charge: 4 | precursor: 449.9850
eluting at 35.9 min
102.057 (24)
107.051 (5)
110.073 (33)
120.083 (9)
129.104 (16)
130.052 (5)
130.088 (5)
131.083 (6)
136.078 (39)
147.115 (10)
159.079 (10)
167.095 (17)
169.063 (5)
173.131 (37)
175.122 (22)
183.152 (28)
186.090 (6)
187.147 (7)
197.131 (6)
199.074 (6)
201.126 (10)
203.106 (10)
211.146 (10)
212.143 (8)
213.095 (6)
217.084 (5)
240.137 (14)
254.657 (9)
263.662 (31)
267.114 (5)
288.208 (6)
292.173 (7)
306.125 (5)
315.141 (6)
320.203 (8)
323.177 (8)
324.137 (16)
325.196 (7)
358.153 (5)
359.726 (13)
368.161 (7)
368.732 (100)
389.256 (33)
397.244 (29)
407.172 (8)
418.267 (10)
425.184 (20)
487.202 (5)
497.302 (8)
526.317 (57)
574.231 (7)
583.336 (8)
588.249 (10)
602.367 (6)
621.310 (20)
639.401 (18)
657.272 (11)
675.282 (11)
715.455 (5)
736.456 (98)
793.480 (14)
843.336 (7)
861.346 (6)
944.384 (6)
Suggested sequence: (+57.02)-TEHYSEGTVPLHTLR
Certainty: 0.65
Other contenders: TEH(+57.02)YSEGTVPLHTLR, probability 0.20
From protein: Small ribosomal subunit protein uS3 (rpsC, A0A1D2KUI7)
Location: 164-178
Species: Brochothrix thermosphacta
Marked peaks (best match):
102.057 (24) "E immonium"
107.051 (5) "unknown"
110.073 (33) "H immonium"
120.083 (9) "unknown"
129.104 (16) "unknown"
130.052 (5) "unknown"
130.088 (5) "unknown"
131.083 (6) "a1"
136.078 (39) "Y immonium"
147.115 (10) "unknown"
159.079 (10) "b1"
167.095 (17) "unknown"
169.063 (5) "unknown"
173.131 (37) "internal TV-CO"
175.122 (22) "y1"
183.152 (28) "internal PL-CO"
186.090 (6) "unknown"
187.147 (7) "unknown"
197.131 (6) "internal VP"
199.074 (6) "internal SE-H2O"
201.126 (10) "internal TV"
203.106 (10) "unknown"
211.146 (10) "internal PL"
212.143 (8) "unknown"
213.095 (6) "b3^2+"
217.084 (5) "internal SE"
240.137 (14) "unknown"
254.657 (9) "y4-H2O^2+"
263.662 (31) "y4^2+"
267.114 (5) "internal EH"
288.208 (6) "y2"
292.173 (7) "unknown"
306.125 (5) "unknown"
315.141 (6) "unknown"
320.203 (8) "y5^2+"
323.177 (8) "unknown"
324.137 (16) "unknown"
325.196 (7) "unknown"
358.153 (5) "unknown"
359.726 (13) "y6-H2O^2+"
368.161 (7) "unknown"
368.732 (100) "y6^2+"
389.256 (33) "y3"
397.244 (29) "unknown"
407.172 (8) "b3-H2O"
418.267 (10) "y7^2+"
425.184 (20) "b3"
487.202 (5) "unknown"
497.302 (8) "y9^2+"
526.317 (57) "y4"
574.231 (7) "unknown"
583.336 (8) "unknown"
588.249 (10) "b4"
602.367 (6) "unknown"
621.310 (20) "unknown"
639.401 (18) "y5"
657.272 (11) "b5-H2O"
675.282 (11) "b5"
715.455 (5) "unknown"
736.456 (98) "y6"
793.480 (14) "unknown"
843.336 (7) "b7-H2O"
861.346 (6) "b7"
944.384 (6) "b8-H2O"

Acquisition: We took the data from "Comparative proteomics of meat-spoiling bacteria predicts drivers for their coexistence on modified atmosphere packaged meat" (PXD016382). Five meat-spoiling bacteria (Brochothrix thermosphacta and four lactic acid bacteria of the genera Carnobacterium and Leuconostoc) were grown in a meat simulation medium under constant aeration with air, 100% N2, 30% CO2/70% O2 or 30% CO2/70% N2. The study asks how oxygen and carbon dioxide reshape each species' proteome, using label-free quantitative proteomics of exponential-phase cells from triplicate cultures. Experimental condition: material: bacterial cells; medium: meat simulation medium; time: exponential growth phase. Cleavage enzyme: trypsin. MS/MS on Q Exactive HF-X, fragmentation by HCD.